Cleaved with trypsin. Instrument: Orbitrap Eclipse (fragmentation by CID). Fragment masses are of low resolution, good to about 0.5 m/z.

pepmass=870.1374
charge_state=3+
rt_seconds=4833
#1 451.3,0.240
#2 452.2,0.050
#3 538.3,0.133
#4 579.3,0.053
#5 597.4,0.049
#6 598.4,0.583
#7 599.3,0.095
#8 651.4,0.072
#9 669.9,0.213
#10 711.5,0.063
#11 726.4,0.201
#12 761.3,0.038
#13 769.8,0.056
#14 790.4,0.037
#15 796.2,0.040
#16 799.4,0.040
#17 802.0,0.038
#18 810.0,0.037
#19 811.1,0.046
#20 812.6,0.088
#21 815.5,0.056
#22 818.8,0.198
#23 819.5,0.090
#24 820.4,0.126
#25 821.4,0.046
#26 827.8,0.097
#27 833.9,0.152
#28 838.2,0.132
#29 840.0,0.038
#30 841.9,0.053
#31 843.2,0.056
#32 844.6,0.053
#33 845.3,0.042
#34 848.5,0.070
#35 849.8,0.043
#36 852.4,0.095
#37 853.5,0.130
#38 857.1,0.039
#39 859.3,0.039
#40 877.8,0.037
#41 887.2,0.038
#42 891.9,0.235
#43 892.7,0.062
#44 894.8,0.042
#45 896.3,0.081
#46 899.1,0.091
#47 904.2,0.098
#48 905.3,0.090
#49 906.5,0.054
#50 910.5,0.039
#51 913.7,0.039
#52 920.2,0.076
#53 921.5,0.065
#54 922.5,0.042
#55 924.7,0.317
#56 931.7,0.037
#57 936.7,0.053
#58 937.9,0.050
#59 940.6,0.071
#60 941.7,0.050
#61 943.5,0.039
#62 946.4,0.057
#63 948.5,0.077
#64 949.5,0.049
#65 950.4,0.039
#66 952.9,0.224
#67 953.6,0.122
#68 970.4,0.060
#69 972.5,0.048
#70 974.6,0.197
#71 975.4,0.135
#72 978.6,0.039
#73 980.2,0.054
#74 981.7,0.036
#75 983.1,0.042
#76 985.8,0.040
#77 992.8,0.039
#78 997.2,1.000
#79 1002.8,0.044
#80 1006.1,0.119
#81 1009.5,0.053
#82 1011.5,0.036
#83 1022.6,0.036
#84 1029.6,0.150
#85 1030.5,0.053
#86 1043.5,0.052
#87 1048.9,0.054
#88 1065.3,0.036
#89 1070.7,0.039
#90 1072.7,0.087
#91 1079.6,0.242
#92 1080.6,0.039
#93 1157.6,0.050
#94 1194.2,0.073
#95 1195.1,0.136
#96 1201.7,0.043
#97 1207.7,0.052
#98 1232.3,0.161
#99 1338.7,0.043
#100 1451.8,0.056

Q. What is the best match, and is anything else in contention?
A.
- (tmtpro)-TIDSVTSAQMLQGC(cam)TIFK(tmtpro) (confidence 99%)

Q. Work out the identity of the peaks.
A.
y1 451.3
y1 13C 452.2
y2 598.4
y2 13C 599.3
b10²⁺ 669.9
y3 711.5
b11²⁺ 726.4
y4 812.6
b13²⁺ 818.8
b5 820.4
b5 13C 821.4
y12²⁺ 844.6
b14²⁺ 899.1
b6 921.5
b6 13C 922.5
y5 972.5
b16-H2O²⁺ 997.2
b16²⁺ 1006.1
y6-H2O 1011.5
y6 1029.6
y6 13C 1030.5
b8 or b17²⁺ 1079.6
y7 1157.6
b9 1207.7
b10 1338.7
b11 1451.8

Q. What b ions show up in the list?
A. b5, b6, b9, b10, b11, b13, b14 and b16.

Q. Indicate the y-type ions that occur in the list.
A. y1, y2, y3, y4, y5, y6, y7 and y12.

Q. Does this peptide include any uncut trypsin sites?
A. No.

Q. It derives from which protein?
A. Insulin-like growth factor 1 receptor (IGF1R, P08069), residues 340 to 357.